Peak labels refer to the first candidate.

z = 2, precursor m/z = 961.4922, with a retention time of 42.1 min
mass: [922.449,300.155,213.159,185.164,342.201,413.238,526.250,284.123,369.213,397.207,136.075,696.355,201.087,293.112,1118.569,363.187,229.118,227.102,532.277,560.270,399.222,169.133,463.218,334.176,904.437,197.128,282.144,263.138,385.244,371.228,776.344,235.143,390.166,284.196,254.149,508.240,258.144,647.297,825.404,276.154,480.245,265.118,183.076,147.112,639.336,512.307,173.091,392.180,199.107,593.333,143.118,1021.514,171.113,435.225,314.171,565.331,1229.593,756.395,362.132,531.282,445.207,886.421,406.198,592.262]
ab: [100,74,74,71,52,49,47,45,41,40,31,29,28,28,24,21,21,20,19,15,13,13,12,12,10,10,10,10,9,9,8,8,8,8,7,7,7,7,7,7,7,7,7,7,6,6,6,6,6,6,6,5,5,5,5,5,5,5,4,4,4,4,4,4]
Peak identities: 147.112 is y1 +K | 276.154 is y2 +E | 363.187 is y3 +S | 526.250 is y4 +Y | 639.336 is y5 +I | 696.355 is y6 +G | 825.404 is y7 +E | 922.449 is y8 +P | 1021.514 is y9 +V | 1118.569 is y10 +P | 213.159 is b2 +IV | 342.201 is b3 +E | 413.238 is b4 +A | 512.307 is b5 +V | 258.144 is y2-H2O | 508.240 is y4-H2O | 904.437 is y8-H2O | 1229.593 is y11-H2O | 185.164 is a2 | 385.244 is a4 | 143.118 is internal AV-CO | 169.133 is internal PV-CO | 171.113 is internal AV | 173.091 is internal EA-CO | 183.076 is internal EA-H2O | 197.128 is internal PV | 199.107 is internal EP-CO | 201.087 is internal EA | 227.102 is internal EP | 229.118 is internal VE | 235.143 is internal VY-CO | 263.138 is internal VY | 265.118 is internal YE-CO | 282.144 is internal VEA-H2O | 284.123 is internal PEG | 293.112 is internal YE | 300.155 is internal VEA | 334.176 is internal AVY | 390.166 is internal YEP | 392.180 is internal VYE | 397.207 is internal PEGI | 399.222 is internal VEAV | 463.218 is internal EAVY | 480.245 is internal PVPEG | 560.270 is internal PEGIY | 136.075 is imm(Y)
Shortlist: {"IVEAVYEPVPEGIYSEK": "99%"}
Mods: none
Error: -1.2 ppm
Matched intensity: 87%
Neutral mass: 1920.970 Da
Order not fixed by the main ion series: I1-V2, Y6-E7

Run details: Conditions of this sample: run type: standard. Fragmentation used: HCD. Origin: chemical peptide synthesis.